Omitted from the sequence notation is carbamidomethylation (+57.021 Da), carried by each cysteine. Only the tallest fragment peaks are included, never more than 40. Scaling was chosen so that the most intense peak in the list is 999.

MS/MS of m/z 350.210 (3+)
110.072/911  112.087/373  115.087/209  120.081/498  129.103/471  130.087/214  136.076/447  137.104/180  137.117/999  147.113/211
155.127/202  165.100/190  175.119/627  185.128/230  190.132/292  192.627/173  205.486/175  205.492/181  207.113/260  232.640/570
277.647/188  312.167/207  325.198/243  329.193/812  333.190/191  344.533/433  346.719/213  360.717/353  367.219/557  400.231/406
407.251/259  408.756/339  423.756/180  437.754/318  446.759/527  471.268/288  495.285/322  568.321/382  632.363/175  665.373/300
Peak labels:
- 175.119: y1 +R
- 329.193: y3 +PG
- 165.100: y3(2+)
- 400.231: y4 +A
- 471.268: y5 +A
- 568.321: y6 +P
- 665.373: y7 +P
- 333.190: y7(2+)
- 446.759: y9(2+) +AR
- 192.627: b3(2+) +RAR
- 325.198: b6(2+) +PPA
- 360.717: b7(2+) +A
- 437.754: b9(2+) +PG
- 312.167: y3-NH3
- 367.219: b3-NH3
- 232.640: b4-NH3(2+)
- 632.363: b6-NH3
- 344.533: precursor-NH3(3+)
- 112.087: imm(R-NH3)
Match: RARPPAAPGR (high)
PTMs: none | Monoisotopic mass: 1047.6050 Da | Bonds covered: 7 of 9 | Source protein: DNA replication factor Cdt1 (CDT1, Q9H211)

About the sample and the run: The sample was obtained from Homo sapiens. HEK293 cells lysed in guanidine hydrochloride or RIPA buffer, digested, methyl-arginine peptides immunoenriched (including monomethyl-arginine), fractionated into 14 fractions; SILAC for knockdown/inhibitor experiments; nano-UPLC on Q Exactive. Conditions of this sample: strain: HEK293; material: cells; method: SILAC labelling; fraction: 02. Protease used: trypsin. Tandem mass spectra were obtained by HCD.